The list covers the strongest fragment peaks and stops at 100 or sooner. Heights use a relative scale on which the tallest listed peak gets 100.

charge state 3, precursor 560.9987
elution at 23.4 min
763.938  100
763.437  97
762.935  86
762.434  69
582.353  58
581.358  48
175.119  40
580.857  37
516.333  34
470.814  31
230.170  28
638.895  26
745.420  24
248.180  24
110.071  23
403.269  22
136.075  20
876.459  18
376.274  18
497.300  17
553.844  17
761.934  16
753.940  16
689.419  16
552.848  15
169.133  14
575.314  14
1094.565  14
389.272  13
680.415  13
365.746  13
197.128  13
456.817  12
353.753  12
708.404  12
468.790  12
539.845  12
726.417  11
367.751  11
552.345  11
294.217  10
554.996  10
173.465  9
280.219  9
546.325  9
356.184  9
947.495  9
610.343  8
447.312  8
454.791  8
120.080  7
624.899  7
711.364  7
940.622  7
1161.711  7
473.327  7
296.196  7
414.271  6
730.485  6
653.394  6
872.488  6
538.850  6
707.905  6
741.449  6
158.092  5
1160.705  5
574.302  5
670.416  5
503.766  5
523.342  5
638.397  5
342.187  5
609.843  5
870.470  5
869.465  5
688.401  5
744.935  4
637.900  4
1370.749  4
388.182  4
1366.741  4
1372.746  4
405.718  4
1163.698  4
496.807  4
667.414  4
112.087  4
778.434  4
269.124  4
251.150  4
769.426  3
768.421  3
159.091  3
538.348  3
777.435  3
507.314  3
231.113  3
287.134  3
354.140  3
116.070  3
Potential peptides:
1. (+229.16)-K(+229.16)FAMGLGLTER [very strong]
Chemical formula: C70[13C]8H131N17[15N]2O19S
Monoisotopic mass: 1679.9798 Da
Explained intensity: 29%
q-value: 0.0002
Protein: Putative dihydroorotate protein (CTHT_0037330, G0S7X5)
Taxon: Chaetomium thermophilum
Assigned peaks: b7²⁺ (582.35), y1 (175.12), tag ion (230.17), b8²⁺ (638.90), y7 (745.42), b3²⁺ (403.27), y8 (876.46), b5²⁺ (497.30), b6²⁺ (553.84), b10²⁺ (753.94), b9²⁺ (689.42), y5 (575.31), y10 (1094.57), b9-H2O²⁺ (680.42), b4²⁺ (468.79), b2²⁺ (367.75), b1²⁺ (294.22), precursor-H2O³⁺ (555.00), y9 (947.50), imm. F (120.08), y1-NH3 (158.09), y6 (688.40), b10-H2O²⁺ (744.94), y3-NH3 (388.18), b7 (1163.70), imm. R-NH3 (112.09), y2-NH3 (287.13)

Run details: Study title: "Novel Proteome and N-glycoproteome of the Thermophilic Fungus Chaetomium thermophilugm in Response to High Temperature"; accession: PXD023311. Sample: Thermochaetoides thermophila. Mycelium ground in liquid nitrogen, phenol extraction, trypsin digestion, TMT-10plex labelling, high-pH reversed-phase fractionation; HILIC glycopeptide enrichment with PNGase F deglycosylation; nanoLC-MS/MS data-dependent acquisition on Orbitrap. Proteins were digested with trypsin. Instrument: Q Exactive Plus; fragmentation: HCD.